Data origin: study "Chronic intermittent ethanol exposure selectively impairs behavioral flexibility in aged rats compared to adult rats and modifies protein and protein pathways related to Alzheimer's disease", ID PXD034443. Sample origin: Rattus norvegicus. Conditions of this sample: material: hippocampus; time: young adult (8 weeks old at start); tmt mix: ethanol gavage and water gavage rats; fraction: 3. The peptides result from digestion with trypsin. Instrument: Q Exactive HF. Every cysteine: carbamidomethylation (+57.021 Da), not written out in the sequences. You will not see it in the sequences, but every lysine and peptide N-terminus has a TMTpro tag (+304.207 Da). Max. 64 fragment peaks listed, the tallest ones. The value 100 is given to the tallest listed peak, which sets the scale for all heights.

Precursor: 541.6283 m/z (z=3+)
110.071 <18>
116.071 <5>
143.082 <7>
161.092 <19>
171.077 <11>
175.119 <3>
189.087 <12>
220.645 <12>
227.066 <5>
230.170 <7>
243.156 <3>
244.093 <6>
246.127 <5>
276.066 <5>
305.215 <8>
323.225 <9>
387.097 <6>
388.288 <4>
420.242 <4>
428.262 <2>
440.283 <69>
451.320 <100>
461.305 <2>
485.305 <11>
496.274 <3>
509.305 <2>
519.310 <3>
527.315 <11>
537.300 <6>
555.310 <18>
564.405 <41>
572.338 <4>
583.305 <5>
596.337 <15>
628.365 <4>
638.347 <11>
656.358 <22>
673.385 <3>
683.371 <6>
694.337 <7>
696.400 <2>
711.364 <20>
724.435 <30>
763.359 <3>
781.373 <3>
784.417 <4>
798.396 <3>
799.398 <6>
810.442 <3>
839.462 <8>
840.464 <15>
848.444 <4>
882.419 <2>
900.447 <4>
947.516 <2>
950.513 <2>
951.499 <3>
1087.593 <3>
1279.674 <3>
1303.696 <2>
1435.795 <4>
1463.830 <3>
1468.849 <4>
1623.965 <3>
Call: TSYQDCIK
Match confidence: 99%
Chemical formula: C58[13C]14H117N13[15N]4O22S; Calculated mass: 1621.8631 Da; Mass error: -0.0 ppm; Explained intensity: 37%; Precursor neutral mass: 1621.863 Da; Residues the ladder does not order: T1-Y3
Labelled peaks:
- 305.215: tag ion
- 451.320: y(1)
- 564.405: y(2)
- 628.365: a(3)
- 638.347: b(3)-H2O
- 656.358: b(3)
- 724.435: y(3)
- 784.417: b(4)
- 839.462: y(4)
- 882.419: b(5)-NH3